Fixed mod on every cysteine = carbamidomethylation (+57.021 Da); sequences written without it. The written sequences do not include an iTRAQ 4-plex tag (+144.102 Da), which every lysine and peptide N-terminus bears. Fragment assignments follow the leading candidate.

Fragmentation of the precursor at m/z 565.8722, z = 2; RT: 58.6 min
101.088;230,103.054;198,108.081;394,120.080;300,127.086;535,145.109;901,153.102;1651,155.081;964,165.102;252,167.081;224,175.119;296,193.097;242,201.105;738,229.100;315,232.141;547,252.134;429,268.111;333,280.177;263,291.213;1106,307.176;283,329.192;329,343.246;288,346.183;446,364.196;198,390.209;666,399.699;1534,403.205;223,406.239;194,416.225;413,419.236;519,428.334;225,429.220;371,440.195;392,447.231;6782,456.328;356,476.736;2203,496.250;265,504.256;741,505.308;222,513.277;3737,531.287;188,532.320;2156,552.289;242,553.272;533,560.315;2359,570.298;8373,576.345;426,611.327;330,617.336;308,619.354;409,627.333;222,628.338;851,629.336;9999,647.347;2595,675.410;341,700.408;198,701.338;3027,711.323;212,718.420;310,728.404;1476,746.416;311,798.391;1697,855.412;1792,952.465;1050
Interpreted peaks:
y1 +K	291.213
y2 +D	406.239
y3 +V	505.308
y4 +A	576.345
y5 +V	675.410
b2 +VV	343.246
b3 +L	456.328
a3	428.334
whole tag	145.109
Top candidate: VVLVAVDK
Est. probability: 90%
Could also be: none
PTMs: only the fixed ones
Theoretical neutral mass: 1129.7314 Da
Error: -1.4 ppm
Cleavages seen: 6 of 7
Taxon: Homo sapiens
Precursor neutral mass: 1129.730 Da
Stretches of unproven order: V1-V2

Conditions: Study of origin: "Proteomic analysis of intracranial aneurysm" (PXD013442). The sample material stems from Homo sapiens. Conditions of this sample: material: brain vessel tissue; groups in itraq mix: control and three intracranial aneurysm subgroups (pooled). Protein cleavage by trypsin. Setup: LTQ Orbitrap, HCD.